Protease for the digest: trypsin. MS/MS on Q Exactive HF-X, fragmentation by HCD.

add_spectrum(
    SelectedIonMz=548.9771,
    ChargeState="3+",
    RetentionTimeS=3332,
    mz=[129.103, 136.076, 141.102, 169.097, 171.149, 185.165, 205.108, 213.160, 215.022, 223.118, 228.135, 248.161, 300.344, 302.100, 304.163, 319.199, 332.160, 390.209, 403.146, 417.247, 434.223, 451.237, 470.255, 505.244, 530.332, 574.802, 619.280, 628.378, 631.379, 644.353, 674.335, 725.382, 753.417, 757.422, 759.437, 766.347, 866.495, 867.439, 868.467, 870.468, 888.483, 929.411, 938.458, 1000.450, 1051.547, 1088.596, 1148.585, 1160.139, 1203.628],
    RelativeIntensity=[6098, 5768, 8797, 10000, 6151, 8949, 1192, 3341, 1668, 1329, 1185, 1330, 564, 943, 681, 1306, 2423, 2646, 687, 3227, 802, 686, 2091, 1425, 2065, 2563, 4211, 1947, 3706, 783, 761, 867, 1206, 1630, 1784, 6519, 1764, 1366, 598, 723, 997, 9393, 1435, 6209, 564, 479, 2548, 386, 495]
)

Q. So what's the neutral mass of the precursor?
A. The calculation (m/z − 1.00728) × 3 returns 1643.909 Da.

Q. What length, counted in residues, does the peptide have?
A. It has 14 residues.

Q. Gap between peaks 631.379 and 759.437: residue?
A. Gap: 128.058 | Match: glutamine (Q) | Residue mass: 128.059

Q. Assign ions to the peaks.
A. {"304.16": "y2", "417.25": "y3", "530.33": "y4", "631.38": "y5", "759.44": "y6", "888.48": "y7", "1088.60": "y9", "1203.63": "y10", "213.16": "b2", "870.47": "y7-H2O", "757.42": "y13-H2O^2+", "868.47": "b8-H2O", "185.17": "a2"}

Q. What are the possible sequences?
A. LVTKDSIEQTILER
Confidence: 99%

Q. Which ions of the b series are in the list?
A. b2.

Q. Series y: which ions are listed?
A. y2, y3, y4, y5, y6, y7, y9 and y10.

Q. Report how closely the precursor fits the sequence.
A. The computed m/z is 548.9771; the error is therefore 0.0 ppm.

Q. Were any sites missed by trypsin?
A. 1, after K4.